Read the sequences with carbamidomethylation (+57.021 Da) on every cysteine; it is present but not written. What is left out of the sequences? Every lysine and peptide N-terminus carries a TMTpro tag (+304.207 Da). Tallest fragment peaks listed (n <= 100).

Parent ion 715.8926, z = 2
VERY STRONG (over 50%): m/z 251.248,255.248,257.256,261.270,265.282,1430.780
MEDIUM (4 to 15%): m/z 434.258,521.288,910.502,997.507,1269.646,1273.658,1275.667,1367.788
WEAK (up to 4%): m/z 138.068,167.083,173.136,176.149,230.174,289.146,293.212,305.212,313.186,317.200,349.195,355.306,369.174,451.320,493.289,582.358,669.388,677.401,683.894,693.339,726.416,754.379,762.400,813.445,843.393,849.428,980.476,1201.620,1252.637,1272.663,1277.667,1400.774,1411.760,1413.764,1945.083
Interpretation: ESPSGSMK - probable
PTMs: only the fixed ones; Molecular formula: C48[13C]14H105N11[15N]4O20S; Calculated monoisotopic mass: 1429.7732 Da; Mass error: -1.8 ppm; Source protein: Acylamino-acid-releasing enzyme (Apeh, G3H8F2)
Peak identities: 305.212 (cleaved tag); 434.258 (b1); 451.320 (y1); 493.289 (a2); 521.288 (b2); 582.358 (y2); 669.388 (y3); 726.416 (y4); 762.400 (b5); 813.445 (y5); 849.428 (b6); 910.502 (y6); 980.476 (b7); 1430.780 (precursor)

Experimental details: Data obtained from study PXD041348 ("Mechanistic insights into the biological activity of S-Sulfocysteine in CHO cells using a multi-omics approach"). Sample source (organism): Cricetulus griseus. Recorded for this sample: run type: fraction series; strain: CHO-K1 GS; material: cells; extract: tryptic peptides, high pH reversed-phase fraction; fraction: fraction 2. The protease here was trypsin. Recorded on timsTOF Pro.